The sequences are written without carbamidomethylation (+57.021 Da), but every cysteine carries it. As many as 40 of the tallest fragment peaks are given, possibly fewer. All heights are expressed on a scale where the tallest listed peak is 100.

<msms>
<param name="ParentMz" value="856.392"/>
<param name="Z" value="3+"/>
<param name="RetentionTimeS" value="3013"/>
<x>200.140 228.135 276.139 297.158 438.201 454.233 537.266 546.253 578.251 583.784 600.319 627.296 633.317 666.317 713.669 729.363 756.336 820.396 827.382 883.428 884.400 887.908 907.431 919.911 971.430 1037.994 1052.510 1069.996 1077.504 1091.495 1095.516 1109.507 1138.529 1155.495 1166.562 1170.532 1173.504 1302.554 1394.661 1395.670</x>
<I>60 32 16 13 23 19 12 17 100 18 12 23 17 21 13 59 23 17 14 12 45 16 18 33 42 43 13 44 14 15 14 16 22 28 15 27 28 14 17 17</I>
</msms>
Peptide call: NLSNPEM[+15.9949]TSGSDKINYTYM[+15.9949]LTR (low, 60%)
Neutral mass: 2566.154 Da
Annotation: 200.140: a(2), 884.400: b(16)++, 1069.996: y(18)++, 1037.994: y(18)-CH4SO++, 228.135: b(2), 1170.532: y(20)++, 1138.529: y(20)-CH4SO++, 1077.504: y(8), 297.158: b(3)-H2O, 883.428: y(15)++

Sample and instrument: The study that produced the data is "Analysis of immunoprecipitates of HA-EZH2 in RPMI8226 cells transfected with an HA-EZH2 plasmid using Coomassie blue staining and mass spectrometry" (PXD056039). Sampled organism(s): Homo sapiens. Sample details: strain: RPMI8226; material: myeloma cell line immunoprecipitate; genotype: transfected with HA-EZH2 plasmid; treatment: anti-HA immunoprecipitation (bait HA-EZH2); extract: anti-HA immunoprecipitate, SDS-PAGE gel band, trypsin digest. Digest: trypsin. Fragmentation: HCD; instrument: LTQ Orbitrap.